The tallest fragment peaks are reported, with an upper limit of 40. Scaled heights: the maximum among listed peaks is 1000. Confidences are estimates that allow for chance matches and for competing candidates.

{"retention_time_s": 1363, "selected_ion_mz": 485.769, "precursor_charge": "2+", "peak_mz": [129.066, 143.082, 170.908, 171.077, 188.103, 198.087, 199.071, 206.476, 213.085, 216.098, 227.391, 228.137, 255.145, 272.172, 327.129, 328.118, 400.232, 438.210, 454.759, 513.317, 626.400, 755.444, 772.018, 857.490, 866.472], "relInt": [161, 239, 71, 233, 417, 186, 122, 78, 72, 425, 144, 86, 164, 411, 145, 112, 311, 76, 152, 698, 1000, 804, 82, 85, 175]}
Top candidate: NTELLQPR
How sure: almost certain, 99%
PTMs: none
Molecular formula: C41H71N13O14
Matched intensity: 74%
Bonds covered: 5 of 7
Protein match: D-amino acid dehydrogenase (dadA, P0A6J7)
Position in protein: 320-327
Species: Escherichia coli
Neutral mass: 969.523 Da
Specificity: one end was not made by the enzyme
Order not fixed by the main ion series: N1-T2, P7-R8
Annotated peaks: 188.10: a2 | 198.09: b2-H2O | 199.07: b2-NH3 | 216.10: b2 | 255.15: y2-NH3 | 272.17: y2 | 327.13: b3-H2O | 328.12: b3-NH3 | 400.23: y3 | 513.32: y4 | 626.40: y5 | 755.44: y6

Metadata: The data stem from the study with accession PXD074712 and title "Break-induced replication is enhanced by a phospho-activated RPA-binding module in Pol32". Organisms in this study: Escherichia coli and Saccharomyces cerevisiae. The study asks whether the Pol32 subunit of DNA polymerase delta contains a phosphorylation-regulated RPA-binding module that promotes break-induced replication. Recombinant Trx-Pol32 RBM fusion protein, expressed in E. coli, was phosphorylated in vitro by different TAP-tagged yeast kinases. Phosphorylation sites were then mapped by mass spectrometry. The digestion used trypsin. These are HCD spectra acquired on Orbitrap Exploris 480.